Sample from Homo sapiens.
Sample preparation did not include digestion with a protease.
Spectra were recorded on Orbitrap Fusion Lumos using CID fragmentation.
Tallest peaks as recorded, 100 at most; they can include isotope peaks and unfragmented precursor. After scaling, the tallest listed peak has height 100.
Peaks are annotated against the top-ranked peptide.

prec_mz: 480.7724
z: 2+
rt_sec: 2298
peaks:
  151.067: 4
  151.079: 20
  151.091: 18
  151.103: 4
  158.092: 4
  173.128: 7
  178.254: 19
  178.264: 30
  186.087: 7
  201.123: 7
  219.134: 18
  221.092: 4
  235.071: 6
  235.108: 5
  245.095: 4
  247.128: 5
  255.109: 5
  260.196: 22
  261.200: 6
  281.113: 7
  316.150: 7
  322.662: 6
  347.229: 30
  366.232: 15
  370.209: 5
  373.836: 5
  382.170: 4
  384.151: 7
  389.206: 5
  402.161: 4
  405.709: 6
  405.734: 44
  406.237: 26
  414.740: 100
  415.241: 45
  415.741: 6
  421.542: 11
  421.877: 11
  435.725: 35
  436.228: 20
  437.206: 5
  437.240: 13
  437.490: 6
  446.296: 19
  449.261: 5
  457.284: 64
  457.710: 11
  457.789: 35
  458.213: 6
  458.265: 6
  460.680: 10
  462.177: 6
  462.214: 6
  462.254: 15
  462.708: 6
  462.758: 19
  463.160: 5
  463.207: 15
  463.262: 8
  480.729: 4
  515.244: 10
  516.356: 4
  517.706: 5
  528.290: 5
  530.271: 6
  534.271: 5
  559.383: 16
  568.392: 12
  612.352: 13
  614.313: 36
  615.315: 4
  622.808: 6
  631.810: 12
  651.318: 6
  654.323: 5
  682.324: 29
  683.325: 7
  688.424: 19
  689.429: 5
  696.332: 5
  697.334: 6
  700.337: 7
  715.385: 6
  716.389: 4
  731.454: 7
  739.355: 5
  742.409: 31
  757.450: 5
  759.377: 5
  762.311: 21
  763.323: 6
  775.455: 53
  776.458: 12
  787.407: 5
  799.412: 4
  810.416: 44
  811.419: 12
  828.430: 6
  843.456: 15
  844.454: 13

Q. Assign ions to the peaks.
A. 219.134: y2 +TV | 347.229: y3 +K | 446.296: y4 +V | 559.383: y5 +I | 688.424: y6 +E | 775.455: y7 +S | 186.087: b2 +NA | 402.161: b4 +SE | 515.244: b5 +I | 614.313: b6 +V | 742.409: b7 +K | 843.456: b8 +T | 201.123: y2-H2O | 757.450: y7-H2O | 414.740: y8-H2O++ | 255.109: b3-H2O | 384.151: b4-H2O | 158.092: a2 | 415.241: y8-H2O++ M+1 | 415.741: y8-H2O++ M+2 | 615.315: b6 M+1 | 689.429: y6 M+1 | 776.458: y7 M+1 | 844.454: b8 M+1

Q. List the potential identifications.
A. NASEIVKTV (0.99)

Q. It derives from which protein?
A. Protein DOP1B (DOP1B, Q9Y3R5), residues 424 to 432.